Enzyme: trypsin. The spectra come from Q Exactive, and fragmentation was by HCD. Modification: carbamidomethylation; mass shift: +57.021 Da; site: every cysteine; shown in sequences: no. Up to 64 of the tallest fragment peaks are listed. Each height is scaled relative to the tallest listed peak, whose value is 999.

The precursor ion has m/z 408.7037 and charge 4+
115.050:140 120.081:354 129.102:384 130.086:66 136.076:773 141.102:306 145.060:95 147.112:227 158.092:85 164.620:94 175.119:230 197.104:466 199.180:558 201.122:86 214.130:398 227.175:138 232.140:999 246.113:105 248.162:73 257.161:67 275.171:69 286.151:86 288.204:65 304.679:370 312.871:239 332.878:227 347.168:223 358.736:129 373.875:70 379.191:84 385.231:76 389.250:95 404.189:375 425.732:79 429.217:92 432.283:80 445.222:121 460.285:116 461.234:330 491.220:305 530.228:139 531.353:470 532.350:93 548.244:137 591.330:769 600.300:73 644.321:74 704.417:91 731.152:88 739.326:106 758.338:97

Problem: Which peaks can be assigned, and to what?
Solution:
mz,ion
158.092,y1-NH3
175.119,y1
197.104,b2-NH3
214.130,b2
232.140,y2
246.113,y5++
286.151,b7+++
347.168,y3
379.191,b6++
404.189,y4
429.217,b12+++
491.220,y5
530.228,y6-H2O
548.244,y6
758.338,y8-H2O

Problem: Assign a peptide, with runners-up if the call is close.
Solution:
#1 GRPGK[GG]M[Oxidation]VDLGSGDGR	99%

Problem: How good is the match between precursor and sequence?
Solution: Taking 408.7034 as the calculated m/z, the error equals +0.7 ppm.